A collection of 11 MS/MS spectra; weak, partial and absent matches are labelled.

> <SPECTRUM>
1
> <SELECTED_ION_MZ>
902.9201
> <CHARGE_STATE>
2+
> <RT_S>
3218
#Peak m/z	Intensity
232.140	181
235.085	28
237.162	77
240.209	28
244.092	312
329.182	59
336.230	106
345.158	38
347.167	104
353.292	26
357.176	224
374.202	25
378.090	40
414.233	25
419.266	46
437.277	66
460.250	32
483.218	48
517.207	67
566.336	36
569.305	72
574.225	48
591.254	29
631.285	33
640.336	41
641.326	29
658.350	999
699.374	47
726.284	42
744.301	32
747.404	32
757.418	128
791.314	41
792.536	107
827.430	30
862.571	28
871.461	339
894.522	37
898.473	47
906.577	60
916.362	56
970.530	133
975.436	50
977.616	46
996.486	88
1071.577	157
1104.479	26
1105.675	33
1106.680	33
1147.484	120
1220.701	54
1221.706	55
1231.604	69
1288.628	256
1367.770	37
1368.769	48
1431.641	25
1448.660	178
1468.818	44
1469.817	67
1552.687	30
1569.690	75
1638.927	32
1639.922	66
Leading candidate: [+43.0058]-EALC[+57.0215]GC[+57.0215]TVNVPTLDGR
Certainty: very strong
PTMs: carbamylation on the N-terminus, carbamidomethylation on C4 and carbamidomethylation on C6; Bonds covered: 12 of 15; Source protein: DnaJ homolog subfamily B member 1 (DNAJB1, P25685); Protein's organism: Homo sapiens; Residues whose order the peaks leave open: E1-A2, P11-T12, G15-R16
Marked peaks: 232.140 y2, 347.167 y3, 460.250 y4, 658.350 y6, 757.418 y7, 871.461 y8, 970.530 y9, 1071.577 y10, 1231.604 y11, 1288.628 y12, 1448.660 y13, 244.092 b2, 357.176 b3, 517.207 b4, 574.225 b5, 1147.484 b10, 640.336 y6-H2O, 641.326 y6-NH3, 1431.641 y13-NH3, 916.362 b8-H2O, 329.182 a3, 345.158 int. ALC[+57.0215], 378.090 int. C[+57.0215]GC[+57.0215], 414.233 int. TVNV

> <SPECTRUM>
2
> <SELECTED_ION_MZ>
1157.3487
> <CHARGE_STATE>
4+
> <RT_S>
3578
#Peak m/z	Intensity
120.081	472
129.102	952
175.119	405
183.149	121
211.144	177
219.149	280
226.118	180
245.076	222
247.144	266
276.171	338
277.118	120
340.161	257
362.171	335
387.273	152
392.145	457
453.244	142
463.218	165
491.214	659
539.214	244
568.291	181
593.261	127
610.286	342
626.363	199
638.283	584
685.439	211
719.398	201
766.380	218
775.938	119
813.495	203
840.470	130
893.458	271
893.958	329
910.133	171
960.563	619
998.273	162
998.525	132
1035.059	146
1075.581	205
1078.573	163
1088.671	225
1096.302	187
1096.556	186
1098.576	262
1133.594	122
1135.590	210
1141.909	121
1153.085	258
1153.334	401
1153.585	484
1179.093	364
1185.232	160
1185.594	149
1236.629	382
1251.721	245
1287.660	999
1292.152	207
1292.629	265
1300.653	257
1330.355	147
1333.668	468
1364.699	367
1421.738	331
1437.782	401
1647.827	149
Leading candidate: VFDEFKPLVEEPQNLIKQN[+0.9840]C[+57.0215]ELFEQLGEYKFQNALLVR
Certainty: weak
Competing matches: VFDEFKPLVEEPQNLIKQNC[+57.0215]ELFEQ[+0.9840]LGEYKFQNALLVR (very weak); VFDEFKPLVEEPQNLIKQ[+0.9840]NC[+57.0215]ELFEQLGEYKFQNALLVR (very weak)
Same sequence; the site is what is uncertain.
Source protein: Albumin (ALB, P02768); Protein's organism: Homo sapiens
Marked peaks for the leading candidate: 175.119 y1, 387.273 y3, 685.439 y6, 813.495 y7, 960.563 y8, 1088.671 y9, 1251.721 y10, 626.363 y10 2+, 1437.782 y12, 719.398 y12 2+, 775.938 y13 2+, 1179.093 y19 2+, 1236.629 y20 2+, 1300.653 y21 2+, 1364.699 y22 2+, 910.133 y22 3+, 1098.576 y27 3+, 1287.660 y32 3+, 1330.355 y33 3+, 247.144 b2, 362.171 b3, 491.214 b4, 638.283 b5, 766.380 b6, 1075.581 b9, 1333.668 b11, 893.458 b15 2+, 1135.590 b19 2+, 219.149 a2, 463.218 a4, 610.286 a5, 1153.085 p-NH3 4+, 183.149 int. PL-CO, 211.144 int. PL, 226.118 int. PQ, 245.076 int. DE, 276.171 int. FK, 277.118 int. EF, 340.161 int. PQN, 392.145 int. FDE, 453.244 int. PQNL, 539.214 int. FDEF, 120.081 imm. F, 893.958 b15 2+ isotope, 1153.334 p-NH3 4+ isotope, 1153.585 p-NH3 4+ 2nd isotope

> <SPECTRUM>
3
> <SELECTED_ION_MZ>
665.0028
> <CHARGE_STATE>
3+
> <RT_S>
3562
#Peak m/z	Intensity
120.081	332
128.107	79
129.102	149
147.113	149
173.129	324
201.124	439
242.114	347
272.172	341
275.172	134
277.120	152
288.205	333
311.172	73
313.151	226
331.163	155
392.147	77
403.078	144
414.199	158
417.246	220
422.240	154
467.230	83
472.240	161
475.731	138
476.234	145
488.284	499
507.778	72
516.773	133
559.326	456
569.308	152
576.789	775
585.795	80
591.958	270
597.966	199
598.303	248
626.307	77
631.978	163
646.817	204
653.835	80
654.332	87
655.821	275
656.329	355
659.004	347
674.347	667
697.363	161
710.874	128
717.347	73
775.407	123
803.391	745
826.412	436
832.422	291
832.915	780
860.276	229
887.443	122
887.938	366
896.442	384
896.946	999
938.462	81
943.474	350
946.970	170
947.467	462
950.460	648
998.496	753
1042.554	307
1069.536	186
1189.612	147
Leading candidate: VTQDELKEVFEDAAEIR isolated at M+1
Certainty: strong
PTMs: none; Bonds covered: 12 of 16; Source protein: Nucleolin (NCL, P19338); Protein's organism: Homo sapiens; Residues whose order the peaks leave open: D4-L6, K7-E8, I16-R17
Marked peaks: 288.205 y2, 417.246 y3, 488.284 y4, 559.326 y5, 674.347 y6, 803.391 y7, 950.460 y8, 475.731 y8 2+, 653.835 y11 2+, 832.422 y14 2+, 896.442 y15 2+, 597.966 y15 3+, 946.970 y16 2+, 201.124 b2, 943.474 b8, 472.240 b8 2+, 1042.554 b9, 1189.612 b10, 717.347 b12 2+, 887.443 y15-H2O 2+, 887.938 y15-NH3 2+, 938.462 y16-NH3 2+, 311.172 b3-H2O, 173.129 a2, 277.120 int. FE, 392.147 int. FED, 120.081 imm. F, 476.234 y8 2+ isotope, 598.303 y15 3+ isotope, 654.332 y11 2+ isotope, 896.946 y15 2+ isotope, 947.467 y16 2+ isotope

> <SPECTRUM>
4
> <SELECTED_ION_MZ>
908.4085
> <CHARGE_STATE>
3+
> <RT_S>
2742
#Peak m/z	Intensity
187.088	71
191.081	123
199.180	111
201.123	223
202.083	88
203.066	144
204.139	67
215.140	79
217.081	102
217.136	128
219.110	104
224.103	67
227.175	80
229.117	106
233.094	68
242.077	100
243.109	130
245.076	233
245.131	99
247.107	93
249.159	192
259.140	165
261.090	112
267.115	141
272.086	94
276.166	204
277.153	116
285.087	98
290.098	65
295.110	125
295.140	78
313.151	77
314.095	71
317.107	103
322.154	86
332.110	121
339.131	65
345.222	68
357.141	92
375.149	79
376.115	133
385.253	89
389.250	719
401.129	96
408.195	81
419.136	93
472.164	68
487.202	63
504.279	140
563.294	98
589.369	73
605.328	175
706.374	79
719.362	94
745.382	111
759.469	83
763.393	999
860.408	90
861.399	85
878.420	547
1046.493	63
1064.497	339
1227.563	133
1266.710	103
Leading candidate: LSSDEMYLLDSGGQYWDGTTDITR
Certainty: strong
PTMs: none; Bonds covered: 10 of 23; Source protein: Xaa-Pro aminopeptidase 2 (XPNPEP2, O43895); Protein's organism: Homo sapiens; Residues whose order the peaks leave open: L1-S2, S3-Q14, T23-R24
Marked peaks: 276.166 y2, 389.250 y3, 504.279 y4, 605.328 y5, 706.374 y6, 763.393 y7, 878.420 y8, 1064.497 y9, 1227.563 y10, 201.123 b2, 259.140 y2-NH3, 745.382 y7-H2O, 860.408 y8-H2O, 861.399 y8-NH3, 1046.493 y9-H2O, 199.180 int. LL-CO, 202.083 int. SGG, 203.066 int. SD, 215.140 int. IT, 217.081 int. TD, 227.175 int. LL, 229.117 int. LD, 233.094 int. EM-CO, 243.109 int. GGQ, 245.076 int. DE, 249.159 int. YL-CO, 261.090 int. EM, 267.115 int. MY-CO, 272.086 int. SSD-H2O, 277.153 int. YL, 290.098 int. SSD, 295.110 int. MY, 314.095 int. SDE-H2O, 317.107 int. DSGG, 332.110 int. SDE, 375.149 int. DGTT, 376.115 int. DEM, 408.195 int. MYL

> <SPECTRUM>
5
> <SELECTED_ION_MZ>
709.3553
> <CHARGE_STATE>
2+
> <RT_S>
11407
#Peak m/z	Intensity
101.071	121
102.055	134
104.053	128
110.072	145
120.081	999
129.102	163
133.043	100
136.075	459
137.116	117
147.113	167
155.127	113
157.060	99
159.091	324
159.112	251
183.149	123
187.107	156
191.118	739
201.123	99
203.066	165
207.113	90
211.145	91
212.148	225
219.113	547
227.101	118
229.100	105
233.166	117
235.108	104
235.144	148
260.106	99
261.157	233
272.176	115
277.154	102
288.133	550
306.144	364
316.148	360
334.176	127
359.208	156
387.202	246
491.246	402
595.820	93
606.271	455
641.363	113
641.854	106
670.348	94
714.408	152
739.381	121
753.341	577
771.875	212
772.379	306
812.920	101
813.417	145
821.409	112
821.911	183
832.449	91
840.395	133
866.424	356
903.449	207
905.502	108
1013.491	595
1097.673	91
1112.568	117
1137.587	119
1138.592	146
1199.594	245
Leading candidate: AFSVFLFN[+0.9840]TENK
Certainty: very strong
PTMs: deamidation on N8; Bonds covered: 9 of 11; Source protein: Isopentenyl-diphosphate Delta-isomerase 1 (IDI1, Q13907); Protein's organism: Homo sapiens; Residues whose order the peaks leave open: A1-F2, T9-E10
Marked peaks: 147.113 y1, 261.157 y2, 491.246 y4, 606.271 y5, 753.341 y6, 866.424 y7, 1013.491 y8, 1112.568 y9, 1199.594 y10, 219.113 b2, 306.144 b3, 129.102 y1-H2O, 288.133 b3-H2O, 387.202 b4-H2O, 191.118 a2, 159.112 int. SV-CO, 187.107 int. SV, 207.113 int. FS-CO, 235.108 int. FS, 334.176 int. FSV, 102.055 imm. E, 120.081 imm. F

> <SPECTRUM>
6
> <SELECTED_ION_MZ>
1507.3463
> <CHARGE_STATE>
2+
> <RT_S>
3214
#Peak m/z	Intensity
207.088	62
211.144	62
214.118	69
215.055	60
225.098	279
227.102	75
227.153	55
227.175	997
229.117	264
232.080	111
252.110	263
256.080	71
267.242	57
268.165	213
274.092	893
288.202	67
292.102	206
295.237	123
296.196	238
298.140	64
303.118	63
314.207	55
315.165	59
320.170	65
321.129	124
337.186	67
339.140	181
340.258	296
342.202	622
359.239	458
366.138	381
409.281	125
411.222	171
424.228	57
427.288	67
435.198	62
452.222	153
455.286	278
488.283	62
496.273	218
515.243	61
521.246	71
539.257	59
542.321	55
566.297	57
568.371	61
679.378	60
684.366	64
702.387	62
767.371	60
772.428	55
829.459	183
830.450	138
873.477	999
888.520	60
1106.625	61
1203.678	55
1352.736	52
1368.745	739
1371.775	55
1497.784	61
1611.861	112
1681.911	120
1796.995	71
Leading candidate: LLLLDLSHNSLLALEPGILDTANVEALR
Certainty: strong
PTMs: none; Bonds covered: 12 of 27; Source protein: Vasorin (VASN, Q6EMK4); Protein's organism: Homo sapiens; Residues whose order the peaks leave open: L4-D5, L6-S10, A13-L14, P16-D20, A22-V24, L27-R28
Marked peaks: 288.202 y2, 359.239 y3, 488.283 y4, 772.428 y7, 873.477 y8, 1368.745 y13, 1497.784 y14, 1681.911 y16, 227.175 b2, 340.258 b3, 568.371 b5, 1106.625 b10, 684.366 y6-NH3, 268.165 int. PGI, 296.196 int. SLL-H2O, 314.207 int. SLL, 315.165 int. NSL, 321.129 int. SHN-H2O, 339.140 int. SHN, 342.202 int. LLD, 411.222 int. ALEP, 452.222 int. LSHN, 455.286 int. LLLD, 496.273 int. PGILD

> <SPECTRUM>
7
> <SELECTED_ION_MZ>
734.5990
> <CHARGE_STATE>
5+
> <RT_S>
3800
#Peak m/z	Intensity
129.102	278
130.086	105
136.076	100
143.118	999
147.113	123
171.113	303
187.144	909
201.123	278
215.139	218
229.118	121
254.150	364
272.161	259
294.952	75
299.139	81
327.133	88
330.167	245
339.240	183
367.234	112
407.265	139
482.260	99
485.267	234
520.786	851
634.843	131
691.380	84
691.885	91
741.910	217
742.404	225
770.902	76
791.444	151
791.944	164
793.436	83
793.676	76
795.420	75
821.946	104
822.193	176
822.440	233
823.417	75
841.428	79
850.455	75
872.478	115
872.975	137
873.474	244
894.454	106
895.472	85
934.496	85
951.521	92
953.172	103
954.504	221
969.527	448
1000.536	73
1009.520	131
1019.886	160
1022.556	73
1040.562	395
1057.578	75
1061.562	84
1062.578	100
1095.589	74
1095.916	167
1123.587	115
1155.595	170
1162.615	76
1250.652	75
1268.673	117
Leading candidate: GITIDISLWK[+42.0106]FETSKYYVTIIDAPGHRDFIK
Certainty: moderate
Competing matches: GITIDISLWKFETSK[+42.0106]YYVTIIDAPGHRDFIK (very weak)
Same sequence; the site is what is uncertain.
Marked peaks for the leading candidate: 147.113 y1, 407.265 y3, 872.478 y7, 969.527 y8, 485.267 y8 2+, 1040.562 y9, 520.786 y9 2+, 1155.595 y10, 1268.673 y11, 634.843 y11 2+, 691.380 y12 2+, 741.910 y13 2+, 791.444 y14 2+, 872.975 y15 2+, 954.504 y16 2+, 1250.652 y21 2+, 171.113 b2, 272.161 b3, 129.102 y1-H2O, 130.086 y1-NH3, 951.521 y8-H2O, 1022.556 y9-H2O, 254.150 b3-H2O, 367.234 b4-H2O, 482.260 b5-H2O, 143.118 a2, 187.144 int. IT-CO, 201.123 int. IS, 215.139 int. IT, 229.118 int. ID, 299.139 int. YY-CO, 327.133 int. YY, 330.167 int. TID, 136.076 imm. Y, 691.885 y12 2+ isotope, 791.944 y14 2+ isotope, 873.474 y15 2+ isotope

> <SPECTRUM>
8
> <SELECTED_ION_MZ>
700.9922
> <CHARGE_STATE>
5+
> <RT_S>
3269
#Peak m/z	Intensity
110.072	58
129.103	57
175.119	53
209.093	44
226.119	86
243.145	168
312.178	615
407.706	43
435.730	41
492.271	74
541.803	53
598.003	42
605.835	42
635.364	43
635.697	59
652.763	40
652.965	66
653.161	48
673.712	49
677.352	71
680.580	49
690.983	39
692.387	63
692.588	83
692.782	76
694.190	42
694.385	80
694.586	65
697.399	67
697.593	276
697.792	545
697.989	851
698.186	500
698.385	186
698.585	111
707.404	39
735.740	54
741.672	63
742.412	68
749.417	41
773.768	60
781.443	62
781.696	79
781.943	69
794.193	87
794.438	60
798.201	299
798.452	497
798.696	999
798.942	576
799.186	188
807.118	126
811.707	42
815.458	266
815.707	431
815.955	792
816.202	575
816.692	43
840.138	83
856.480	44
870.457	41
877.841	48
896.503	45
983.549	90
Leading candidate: NKHEFTILVTLKQTHLNSGVILSIHHLDHR
Certainty: strong
PTMs: none; Bonds covered: 11 of 29; Source protein: Protein kinase C-binding protein NELL2 (NELL2, Q99435); Protein's organism: Homo sapiens; Residues whose order the peaks leave open: N1-K2, H3-I7, T10-L11, K12-L16, S18-I24, H26-D28
Marked peaks: 175.119 y1, 312.178 y2, 677.352 y5, 407.706 y6 2+, 742.412 y13 2+, 735.740 y19 3+, 807.118 y21 3+, 840.138 y22 3+, 877.841 y23 3+, 243.145 b2, 870.457 b7, 435.730 b7 2+, 492.271 b8 2+, 541.803 b9 2+, 635.364 b16 3+, 896.503 b24 3+, 226.119 b2-NH3, 697.399 p-H2O 5+, 697.593 p-NH3 5+, 110.072 imm. H, 635.697 b16 3+ isotope, 697.792 p-NH3 5+ isotope, 697.989 p-NH3 5+ 2nd isotope, 698.186 p-NH3 5+ 3rd isotope

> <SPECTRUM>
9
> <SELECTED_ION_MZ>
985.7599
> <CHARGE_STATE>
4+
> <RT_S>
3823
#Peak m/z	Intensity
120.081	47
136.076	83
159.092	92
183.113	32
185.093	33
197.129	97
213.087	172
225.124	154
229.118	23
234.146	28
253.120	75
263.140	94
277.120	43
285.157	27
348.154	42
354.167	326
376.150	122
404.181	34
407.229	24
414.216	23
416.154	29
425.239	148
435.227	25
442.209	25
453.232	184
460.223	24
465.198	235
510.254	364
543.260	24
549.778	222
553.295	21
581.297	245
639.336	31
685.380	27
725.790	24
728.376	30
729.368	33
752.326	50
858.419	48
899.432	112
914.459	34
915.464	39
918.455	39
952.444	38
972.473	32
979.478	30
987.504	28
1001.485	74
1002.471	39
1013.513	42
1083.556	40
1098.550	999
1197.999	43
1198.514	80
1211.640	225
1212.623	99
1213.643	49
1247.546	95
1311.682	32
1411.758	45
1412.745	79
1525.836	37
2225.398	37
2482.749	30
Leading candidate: [-17.0265]-QIEVGAFNGLASLNTLELFDNWLTVIPSGAFEYLSK
Certainty: strong
PTMs: cyclisation to pyroglutamate on the N-terminus; Bonds covered: 14 of 35; Source protein: Leucine-rich repeat-containing protein 4 (LRRC4, Q9HBW1); Protein's organism: Homo sapiens; Residues whose order the peaks leave open: Q1-I2, F7-G9, L10-A11, S12-L23, T24-V25, G29-F31, E32-L34, S35-K36
Marked peaks: 234.146 y2, 639.336 y5, 914.459 y8, 1001.485 y9, 1098.550 y10, 549.778 y10 2+, 1211.640 y11, 1411.758 y13, 225.124 b2, 354.167 b3, 453.232 b4, 510.254 b5, 581.297 b6, 899.432 b9, 1083.556 b11, 1212.623 y21-H2O 2+, 435.227 b4-H2O, 197.129 a2, 425.239 a4, 185.093 int. PS, 229.118 int. EV, 277.120 int. FE, 285.157 int. NGL, 348.154 int. AFE, 414.216 int. NWL, 416.154 int. DNW, 460.223 int. PSGAF, 120.081 imm. F, 136.076 imm. Y, 159.092 imm. W, 915.464 y8 isotope

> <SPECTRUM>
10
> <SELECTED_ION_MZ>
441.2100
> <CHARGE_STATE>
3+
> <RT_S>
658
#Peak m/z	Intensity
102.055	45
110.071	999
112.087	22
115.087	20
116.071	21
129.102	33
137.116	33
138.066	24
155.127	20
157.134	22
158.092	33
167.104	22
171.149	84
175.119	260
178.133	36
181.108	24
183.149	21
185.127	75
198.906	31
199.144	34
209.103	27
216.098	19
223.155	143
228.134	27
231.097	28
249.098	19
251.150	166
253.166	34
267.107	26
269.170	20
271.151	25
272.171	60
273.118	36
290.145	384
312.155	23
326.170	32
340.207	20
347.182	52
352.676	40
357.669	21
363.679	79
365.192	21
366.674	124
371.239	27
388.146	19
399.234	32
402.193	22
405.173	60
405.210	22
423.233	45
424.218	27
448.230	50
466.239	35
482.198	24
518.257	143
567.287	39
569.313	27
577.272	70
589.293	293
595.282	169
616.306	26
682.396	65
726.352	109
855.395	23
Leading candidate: HLNTEHALDDR isolated at M+1
Certainty: strong
PTMs: none; Bonds covered: 9 of 10; Source protein: Forkhead box protein P4 (FOXP4, Q8IVH2); Protein's organism: Homo sapiens; Residues whose order the peaks leave open: H1-L2
Marked peaks: 175.119 y1, 290.145 y2, 405.173 y3, 518.257 y4, 589.293 y5, 726.352 y6, 363.679 y6 2+, 855.395 y7, 251.150 b2, 365.192 b3, 466.239 b4, 595.282 b5, 366.674 b6 2+, 402.193 b7 2+, 158.092 y1-NH3, 273.118 y2-NH3, 388.146 y3-NH3, 347.182 b3-H2O, 448.230 b4-H2O, 577.272 b5-H2O, 357.669 b6-H2O 2+, 223.155 a2, 567.287 a5, 157.134 int. AL-CO, 181.108 int. HA-CO, 185.127 int. AL, 209.103 int. HA, 216.098 int. NT, 228.134 int. LN, 231.097 int. TE, 249.098 int. EH-H2O, 267.107 int. EH, 482.198 int. NTEH, 102.055 imm. E, 110.071 imm. H, 112.087 imm. R-NH3

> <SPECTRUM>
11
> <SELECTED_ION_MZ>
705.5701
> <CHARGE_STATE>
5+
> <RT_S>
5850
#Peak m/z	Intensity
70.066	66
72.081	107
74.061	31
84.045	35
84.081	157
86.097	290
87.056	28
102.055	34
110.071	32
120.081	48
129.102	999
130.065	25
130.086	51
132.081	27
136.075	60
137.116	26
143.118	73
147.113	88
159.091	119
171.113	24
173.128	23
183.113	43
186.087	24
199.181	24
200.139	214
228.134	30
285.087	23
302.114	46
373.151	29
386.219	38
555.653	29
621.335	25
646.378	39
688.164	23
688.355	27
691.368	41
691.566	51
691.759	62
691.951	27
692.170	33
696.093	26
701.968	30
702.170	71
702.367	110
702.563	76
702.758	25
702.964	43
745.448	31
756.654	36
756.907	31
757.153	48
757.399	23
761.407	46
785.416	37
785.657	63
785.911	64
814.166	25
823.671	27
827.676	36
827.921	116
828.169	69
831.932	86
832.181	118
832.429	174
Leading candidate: AKWDAWNELKGTSKEDAMKAYINKVEELKK
Certainty: weak
Marked peaks: 147.113 y1, 74.061 y1 2+, 646.378 y5, 745.448 y6, 555.653 y14 3+, 761.407 y20 3+, 691.368 y29 5+, 200.139 b2, 386.219 b3, 129.102 y1-H2O, 130.086 y1-NH3, 183.113 b2-NH3, 701.968 p-H2O 5+, 702.170 p-NH3 5+, 373.151 int. WDA, 72.081 imm. V, 84.045 imm. E-H2O, 84.081 imm. K-NH3, 86.097 imm. L/I, 87.056 imm. N, 102.055 imm. E, 136.075 imm. Y, 159.091 imm. W, 691.566 y29 5+ isotope, 702.367 p-NH3 5+ isotope, 702.563 p-NH3 5+ 2nd isotope, 702.758 p-NH3 5+ 3rd isotope

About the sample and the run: Derived from Homo sapiens. Proteins were subjected to digestion with trypsin. Fragmentation was done with HCD.